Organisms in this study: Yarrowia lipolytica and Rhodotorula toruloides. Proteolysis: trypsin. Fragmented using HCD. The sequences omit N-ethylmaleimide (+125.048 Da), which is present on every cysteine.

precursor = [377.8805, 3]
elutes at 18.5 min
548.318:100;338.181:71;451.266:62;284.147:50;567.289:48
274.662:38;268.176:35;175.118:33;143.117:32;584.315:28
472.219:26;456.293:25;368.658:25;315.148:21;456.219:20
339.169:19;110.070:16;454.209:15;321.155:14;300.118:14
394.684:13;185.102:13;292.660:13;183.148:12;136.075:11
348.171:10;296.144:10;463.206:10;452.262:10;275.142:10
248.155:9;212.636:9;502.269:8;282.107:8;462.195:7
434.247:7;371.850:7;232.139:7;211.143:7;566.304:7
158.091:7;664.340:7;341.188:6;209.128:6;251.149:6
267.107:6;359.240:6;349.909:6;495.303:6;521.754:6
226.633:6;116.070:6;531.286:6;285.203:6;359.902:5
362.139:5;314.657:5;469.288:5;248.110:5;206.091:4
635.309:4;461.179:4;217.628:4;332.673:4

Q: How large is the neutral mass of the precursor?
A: Using (m/z − 1.00728) × 3, the mass is 1130.620 Da.

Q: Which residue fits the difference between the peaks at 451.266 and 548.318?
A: The difference is 97.052, which corresponds to proline (P), residue mass 97.053.

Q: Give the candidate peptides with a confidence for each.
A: KRPSDPLYR - 0.99

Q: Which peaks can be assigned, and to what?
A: 175.118 [y1], 338.181 [y2], 451.266 [y3], 548.318 [y4], 274.662 [y4^2+], 502.269 [y8^2+], 285.203 [b2], 469.288 [b4], 584.315 [b5], 292.660 [b5^2+], 341.188 [b6^2+], 158.091 [y1-NH3], 321.155 [y2-NH3], 531.286 [y4-NH3], 268.176 [b2-NH3], 452.262 [b4-NH3], 226.633 [b4-NH3^2+], 566.304 [b5-H2O], 567.289 [b5-NH3], 284.147 [b5-NH3^2+], 664.340 [b6-NH3], 332.673 [b6-NH3^2+], 183.148 [int PL-CO], 211.143 [int PL], 282.107 [int PSD-H2O], 300.118 [int PSD], 456.219 [int RPSD], 136.075 [Imm-Y]

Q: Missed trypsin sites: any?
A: 1; cleavage was missed after K1.

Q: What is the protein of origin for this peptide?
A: RHTO0S01e13960g1_1 (RHTO0S_01e13960g, A0A061AMY2, Rhodotorula toruloides), residues 182 to 190; the same sequence is also encoded elsewhere (other genes: 1).